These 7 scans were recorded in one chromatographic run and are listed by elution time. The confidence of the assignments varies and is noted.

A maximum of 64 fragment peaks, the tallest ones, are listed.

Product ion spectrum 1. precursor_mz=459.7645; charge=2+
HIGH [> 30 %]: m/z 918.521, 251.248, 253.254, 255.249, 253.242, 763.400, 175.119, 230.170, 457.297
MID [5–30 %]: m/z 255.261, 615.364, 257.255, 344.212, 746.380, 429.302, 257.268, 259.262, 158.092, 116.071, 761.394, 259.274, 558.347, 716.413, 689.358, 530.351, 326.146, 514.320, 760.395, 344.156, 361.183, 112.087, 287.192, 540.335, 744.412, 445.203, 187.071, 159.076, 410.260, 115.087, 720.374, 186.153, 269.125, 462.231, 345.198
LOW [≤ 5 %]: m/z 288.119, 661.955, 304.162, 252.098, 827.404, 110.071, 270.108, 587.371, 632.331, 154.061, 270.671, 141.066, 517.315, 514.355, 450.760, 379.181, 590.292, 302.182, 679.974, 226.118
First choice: (tmt)-GGLTGER, 99%
Explained intensity: 40%
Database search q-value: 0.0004
Measured neutral mass: 917.514 Da
Peak annotations:
imm(R-NH3): 112.087
y1-NH3: 158.092
y1: 175.119
tag ion: 230.170
int(TGE-H2O): 270.108
b1: 287.192
int(TGE): 288.119
y2: 304.162
y3-NH3: 344.156
b2: 344.212
y3: 361.183
a3: 429.302
y4-NH3: 445.203
precursor-H2O++: 450.760
b3: 457.297
y4: 462.231
a4: 530.351
b4-H2O: 540.335
b4: 558.347
a5: 587.371
b5: 615.364
y6: 632.331
a6: 716.413
b6: 744.412
precursor: 918.521

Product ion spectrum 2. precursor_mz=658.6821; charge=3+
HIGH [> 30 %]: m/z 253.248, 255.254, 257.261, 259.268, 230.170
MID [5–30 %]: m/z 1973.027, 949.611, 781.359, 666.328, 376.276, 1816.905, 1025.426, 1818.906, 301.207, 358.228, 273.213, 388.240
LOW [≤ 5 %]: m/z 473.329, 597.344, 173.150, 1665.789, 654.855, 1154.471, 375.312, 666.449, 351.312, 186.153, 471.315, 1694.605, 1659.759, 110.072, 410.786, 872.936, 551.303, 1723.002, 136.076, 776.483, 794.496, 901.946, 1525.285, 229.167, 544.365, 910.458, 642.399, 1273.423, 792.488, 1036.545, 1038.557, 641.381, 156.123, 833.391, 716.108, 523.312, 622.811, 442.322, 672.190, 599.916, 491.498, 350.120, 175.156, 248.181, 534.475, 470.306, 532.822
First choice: (tmt)-ASYDDEDESK(tmt)K(tmt), 99%
Explained intensity: 25%
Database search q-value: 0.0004
Measured neutral mass: 1973.024 Da
Peak annotations:
imm(Y): 136.076
tag ion: 230.170
a1: 273.213
b1: 301.207
y1: 376.276
b2: 388.240
y3++: 410.786
a3: 523.312
y5++: 532.822
b3: 551.303
y6++: 597.344
y7++: 654.855
b4: 666.328
b5: 781.359
y4: 949.611
b7: 1025.426
b8: 1154.471

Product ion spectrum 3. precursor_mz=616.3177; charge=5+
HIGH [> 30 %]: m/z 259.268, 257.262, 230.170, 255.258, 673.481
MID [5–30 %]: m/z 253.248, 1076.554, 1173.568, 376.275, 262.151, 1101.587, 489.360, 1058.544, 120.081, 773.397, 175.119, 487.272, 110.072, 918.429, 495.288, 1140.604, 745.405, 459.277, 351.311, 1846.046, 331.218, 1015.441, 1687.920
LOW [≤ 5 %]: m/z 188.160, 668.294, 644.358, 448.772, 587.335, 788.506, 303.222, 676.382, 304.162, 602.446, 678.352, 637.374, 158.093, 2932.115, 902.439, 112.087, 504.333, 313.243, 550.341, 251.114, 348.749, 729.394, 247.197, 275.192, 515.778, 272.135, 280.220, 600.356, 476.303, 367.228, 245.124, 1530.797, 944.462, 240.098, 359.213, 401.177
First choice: (tmt)-HGAIGGGIGSTGQEYVREEHHGDQK(tmt), 60%
Measured neutral mass: 3076.552 Da
Peak annotations:
imm(H): 110.072
imm(R-NH3): 112.087
tag ion: 230.170
b1: 367.228
y1: 376.275
b3: 495.288
y2: 504.333
y4: 676.382
Looks chimeric with: (tmt)-TQQGEERDAIIK(tmt), 3+, precursor 616.02. Ions: b2 459.277, y2 489.360, b3 587.335, y3 602.446, b4 644.358, y4 673.481, b5 773.397, y5 788.506, b6 902.439, b7 1058.544, b8 1173.568

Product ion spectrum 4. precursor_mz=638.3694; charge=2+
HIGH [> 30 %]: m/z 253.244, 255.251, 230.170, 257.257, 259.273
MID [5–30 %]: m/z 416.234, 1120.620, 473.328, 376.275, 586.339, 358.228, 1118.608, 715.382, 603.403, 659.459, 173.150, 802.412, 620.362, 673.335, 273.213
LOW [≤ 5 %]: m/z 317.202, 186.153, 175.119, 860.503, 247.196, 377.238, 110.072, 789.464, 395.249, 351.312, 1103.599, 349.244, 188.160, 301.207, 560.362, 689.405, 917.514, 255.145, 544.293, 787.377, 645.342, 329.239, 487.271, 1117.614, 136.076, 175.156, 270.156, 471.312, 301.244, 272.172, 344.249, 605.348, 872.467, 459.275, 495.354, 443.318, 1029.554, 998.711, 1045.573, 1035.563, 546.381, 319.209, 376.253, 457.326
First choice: (tmt)-ADAGEGGLK(tmt), 90%
Explained intensity: 23%
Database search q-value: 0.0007
Measured neutral mass: 1274.724 Da
Peak annotations:
tag ion: 230.170
a1: 273.213
b1: 301.207
y1: 376.275
b2: 416.234
a3: 459.275
b3: 487.271
b4: 544.293
y3: 546.381
y4: 603.403
a5: 645.342
b5: 673.335
b7: 787.377
y6: 789.464
y7: 860.503
Looks chimeric with: (tmt)-QLDESPK(tmt), 2+, precursor 637.87. Ions: b2 471.312, y2 473.328, y3 560.362, b3 586.339, y4 689.405, b4 715.382, b5 802.412, y6 917.514

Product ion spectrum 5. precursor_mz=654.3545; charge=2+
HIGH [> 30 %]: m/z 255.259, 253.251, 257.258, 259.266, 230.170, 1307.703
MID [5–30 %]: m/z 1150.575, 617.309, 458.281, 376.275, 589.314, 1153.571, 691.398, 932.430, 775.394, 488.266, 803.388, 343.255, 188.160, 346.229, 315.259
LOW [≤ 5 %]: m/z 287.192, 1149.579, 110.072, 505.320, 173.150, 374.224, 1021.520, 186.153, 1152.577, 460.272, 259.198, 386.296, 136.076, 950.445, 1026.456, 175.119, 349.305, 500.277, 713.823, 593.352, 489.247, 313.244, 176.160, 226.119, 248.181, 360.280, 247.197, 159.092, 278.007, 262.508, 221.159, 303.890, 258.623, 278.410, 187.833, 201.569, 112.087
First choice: (tmt)-GSNEWEK(tmt), 90%
Explained intensity: 32%
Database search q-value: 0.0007
Measured neutral mass: 1306.694 Da
Peak annotations:
imm(W): 159.092
tag ion: 230.170
a1: 259.198
b1: 287.192
a2: 346.229
b2: 374.224
y1: 376.275
a3: 460.272
b3: 488.266
y2: 505.320
a4: 589.314
b4: 617.309
y3: 691.398
a5: 775.394
b5: 803.388
b6: 932.430
y6: 1021.520
precursor: 1307.703

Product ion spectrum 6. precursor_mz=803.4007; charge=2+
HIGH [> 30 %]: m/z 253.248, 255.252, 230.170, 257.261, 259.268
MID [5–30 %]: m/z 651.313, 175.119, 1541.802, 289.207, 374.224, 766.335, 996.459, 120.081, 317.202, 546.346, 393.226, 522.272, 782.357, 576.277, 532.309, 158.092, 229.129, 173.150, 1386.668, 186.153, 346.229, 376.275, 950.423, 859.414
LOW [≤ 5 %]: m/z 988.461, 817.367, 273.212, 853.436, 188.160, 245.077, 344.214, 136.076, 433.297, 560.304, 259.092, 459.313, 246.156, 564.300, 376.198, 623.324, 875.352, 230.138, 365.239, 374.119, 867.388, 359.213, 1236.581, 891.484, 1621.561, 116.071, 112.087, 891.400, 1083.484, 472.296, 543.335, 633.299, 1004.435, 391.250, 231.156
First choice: (tmt)-YEEMVDSM(ox)K(tmt), 90%
Explained intensity: 23%
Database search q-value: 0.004
Measured neutral mass: 1604.787 Da
Peak annotations:
imm(Y): 136.076
tag ion: 230.170
a1: 365.239
y1: 376.275
b1: 393.226
y2-CH4SO: 459.313
b2: 522.272
y3-CH4SO: 546.346
a3: 623.324
b3-H2O: 633.299
b3: 651.313
b4: 782.357
y6-CH4SO: 891.484
b6: 996.459
b7: 1083.484

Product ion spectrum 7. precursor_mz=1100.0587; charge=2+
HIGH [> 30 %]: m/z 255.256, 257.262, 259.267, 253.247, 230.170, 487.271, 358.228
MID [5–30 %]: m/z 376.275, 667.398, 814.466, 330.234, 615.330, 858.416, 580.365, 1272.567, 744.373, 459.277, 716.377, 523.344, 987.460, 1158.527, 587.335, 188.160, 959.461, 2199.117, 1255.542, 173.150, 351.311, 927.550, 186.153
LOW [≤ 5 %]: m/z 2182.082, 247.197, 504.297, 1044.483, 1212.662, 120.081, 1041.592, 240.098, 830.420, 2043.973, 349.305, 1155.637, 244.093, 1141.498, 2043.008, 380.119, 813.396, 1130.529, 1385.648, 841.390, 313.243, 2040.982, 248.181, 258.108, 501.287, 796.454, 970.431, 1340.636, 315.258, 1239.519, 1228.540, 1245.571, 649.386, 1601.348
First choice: (tmt)-QEQENEGNNIFSGFK(tmt), 99%
Explained intensity: 50%
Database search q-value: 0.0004
Measured neutral mass: 2198.103 Da
Peak annotations:
imm(F): 120.081
tag ion: 230.170
a1: 330.234
b1: 358.228
y1: 376.275
a2: 459.277
b2: 487.271
y2: 523.344
y3: 580.365
a3: 587.335
b3: 615.330
y4-H2O: 649.386
y4: 667.398
a4: 716.377
b4: 744.373
y5-H2O: 796.454
y5: 814.466
a5: 830.420
b5-NH3: 841.390
b5: 858.416
y6: 927.550
a6: 959.461
b6-NH3: 970.431
b6: 987.460
y7: 1041.592
b7: 1044.483
a8: 1130.529
b8-NH3: 1141.498
y8: 1155.637
b8: 1158.527
y9: 1212.662
b9-NH3: 1255.542
b9: 1272.567
b10: 1385.648
precursor: 2199.117

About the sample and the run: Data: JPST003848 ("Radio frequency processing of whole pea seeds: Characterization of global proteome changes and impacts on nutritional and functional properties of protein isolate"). This one is from Lathyrus oleraceus subsp. oleraceus. Recorded for this sample: material: seed protein isolate. For digestion, trypsin was used. Source instrument: Q Exactive.